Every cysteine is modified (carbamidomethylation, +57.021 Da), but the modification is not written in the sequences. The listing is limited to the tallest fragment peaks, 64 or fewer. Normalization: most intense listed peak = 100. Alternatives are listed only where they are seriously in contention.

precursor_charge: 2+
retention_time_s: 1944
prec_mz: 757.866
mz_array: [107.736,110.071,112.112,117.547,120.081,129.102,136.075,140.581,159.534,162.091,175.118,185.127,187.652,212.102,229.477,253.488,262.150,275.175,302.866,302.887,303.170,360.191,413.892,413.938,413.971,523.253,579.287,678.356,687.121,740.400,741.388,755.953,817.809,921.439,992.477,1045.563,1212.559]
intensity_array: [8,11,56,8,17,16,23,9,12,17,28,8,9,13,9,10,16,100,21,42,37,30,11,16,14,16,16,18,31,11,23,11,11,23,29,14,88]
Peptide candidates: {"(+26.02)-YLGYANEVGEAFR": "likely"}
Measured neutral mass: 1513.717 Da
Peaks accounted for: immonium F at 120.081, immonium Y at 136.075, a1 at 162.091, y1 at 175.118, a2 at 275.175, b2 at 303.170, b3 at 360.191, b4 at 523.253, y5 at 579.287, y6 at 678.356, y8 at 921.439, y9 at 992.477, y11 at 1212.559

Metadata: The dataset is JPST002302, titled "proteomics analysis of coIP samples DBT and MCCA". The sample material stems from Mus musculus. Sample details: genotype: wild type; treatment: anti-MCCA antibody pull-down. For digestion, trypsin was used. Acquisition details: instrument Q Exactive, fragmentation HCD.